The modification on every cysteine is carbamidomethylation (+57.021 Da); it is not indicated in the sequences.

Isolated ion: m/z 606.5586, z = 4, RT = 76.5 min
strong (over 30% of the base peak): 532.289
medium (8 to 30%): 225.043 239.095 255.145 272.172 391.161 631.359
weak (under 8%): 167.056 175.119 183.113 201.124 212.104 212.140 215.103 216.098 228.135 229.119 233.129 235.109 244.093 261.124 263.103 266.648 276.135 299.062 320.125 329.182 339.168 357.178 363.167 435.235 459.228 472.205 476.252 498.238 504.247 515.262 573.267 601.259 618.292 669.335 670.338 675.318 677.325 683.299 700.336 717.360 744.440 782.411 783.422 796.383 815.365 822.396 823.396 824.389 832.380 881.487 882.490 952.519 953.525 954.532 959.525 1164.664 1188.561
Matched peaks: 175.119 -> y1, 201.124 -> int DL-CO, 215.103 -> int VD, 216.098 -> int TN, 228.135 -> int LN, 229.119 -> int DL, 233.129 -> int PY-CO, 235.109 -> a2, 244.093 -> int NE, 255.145 -> y2-NH3, 261.124 -> int PY, 263.103 -> b2, 266.648 -> y4++, 272.172 -> y2, 276.135 -> int FQ, 320.125 -> b3, 329.182 -> int TNL, 339.168 -> int LNE-H2O, 357.178 -> int LNE, 363.167 -> a4, 391.161 -> b4, 435.235 -> y3, 472.205 -> int DLNE, 476.252 -> a5, 504.247 -> b5, 515.262 -> y4-NH3, 532.289 -> y4, 601.259 -> b6-NH3, 618.292 -> b6, 631.359 -> y5, 700.336 -> b7-NH3, 717.360 -> b7, 744.440 -> y6, 815.365 -> b8-NH3, 832.380 -> b8, 959.525 -> y8, 1188.561 -> b11
Peptide matches:
1) FDGALNVDLNEFQTNLVPYPR at M+1: fairly high, 90%
Modified residues: none | Calculated monoisotopic mass: 2421.1965 Da | Bonds covered: 15 of 20

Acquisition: enzyme=trypsin. Spectra were acquired by HCD fragmentation.